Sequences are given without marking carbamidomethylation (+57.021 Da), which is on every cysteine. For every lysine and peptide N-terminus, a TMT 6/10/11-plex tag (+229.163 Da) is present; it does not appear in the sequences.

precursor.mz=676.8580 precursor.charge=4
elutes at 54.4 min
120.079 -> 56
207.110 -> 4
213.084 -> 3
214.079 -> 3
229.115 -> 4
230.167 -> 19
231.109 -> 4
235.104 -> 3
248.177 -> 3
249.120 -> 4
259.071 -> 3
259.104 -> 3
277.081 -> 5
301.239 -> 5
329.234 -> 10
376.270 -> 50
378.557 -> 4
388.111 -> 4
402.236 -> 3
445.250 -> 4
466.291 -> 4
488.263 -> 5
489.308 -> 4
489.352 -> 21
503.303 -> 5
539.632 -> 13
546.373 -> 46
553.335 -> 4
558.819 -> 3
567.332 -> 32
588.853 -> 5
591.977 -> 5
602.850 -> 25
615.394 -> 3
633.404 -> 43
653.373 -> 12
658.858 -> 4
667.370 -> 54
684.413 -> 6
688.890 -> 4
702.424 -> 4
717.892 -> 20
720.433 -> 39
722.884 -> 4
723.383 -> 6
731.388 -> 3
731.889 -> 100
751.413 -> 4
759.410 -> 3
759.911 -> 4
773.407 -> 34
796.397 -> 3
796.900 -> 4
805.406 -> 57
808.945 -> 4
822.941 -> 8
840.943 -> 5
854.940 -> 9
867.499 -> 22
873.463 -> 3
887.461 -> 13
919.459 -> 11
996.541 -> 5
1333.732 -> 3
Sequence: VHGLRNVQAEEM[Oxidation]VEFSSGLK (0.99)
Molecular formula: C112[13C]8H196N30[15N]2O36S | Protein: ATP synthase F(1) complex subunit alpha, mitochondrial (Atp5f1a, Q03265) | Location: 84-103 | Taxon: Mus musculus | Precursor neutral mass: 2703.403 Da
Peak labels: 120.079 [imm. F] | 207.110 [internal FS-28] | 229.115 [internal VE] | 230.167 [tag ion] | 235.104 [internal FS] | 259.071 [internal EM[Oxidation]-18] | 277.081 [internal EM[Oxidation]] | 301.239 [a1] | 329.234 [b1] | 376.270 [y1] | 378.557 [b8^3] | 402.236 [b9^3] | 445.250 [b10^3] | 466.291 [b2] | 488.263 [b11^3] | 489.352 [y2] | 503.303 [b7^2] | 546.373 [y3] | 558.819 [b8-17^2] | 567.332 [b8^2] | 602.850 [b9^2] | 615.394 [y4-18] | 633.404 [y4] | 658.858 [b10-17^2] | 667.370 [b10^2] | 702.424 [y5-18] | 720.433 [y5] | 722.884 [b11-18^2] | 723.383 [b11-17^2] | 731.889 [b11^2] | 796.397 [b12-18^2] | 796.900 [b12-17^2] | 805.406 [b12^2] | 854.940 [b13^2] | 867.499 [y6] | 919.459 [b14^2] | 996.541 [y7] | 1333.732 [b10]

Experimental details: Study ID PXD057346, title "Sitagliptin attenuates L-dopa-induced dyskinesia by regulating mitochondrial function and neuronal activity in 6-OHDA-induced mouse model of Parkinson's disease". Sample from Mus musculus. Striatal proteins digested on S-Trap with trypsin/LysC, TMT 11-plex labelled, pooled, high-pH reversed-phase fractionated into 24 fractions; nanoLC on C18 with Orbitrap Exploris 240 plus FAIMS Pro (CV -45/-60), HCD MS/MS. Sample conditions: run type: fraction series; material: striatum; mixed conditions: vehicle + L-dopa and sitagliptin + L-dopa; fraction: fraction 01. Digestion enzyme: trypsin. Mass spectrometer Orbitrap Exploris 240, fragmentation HCD.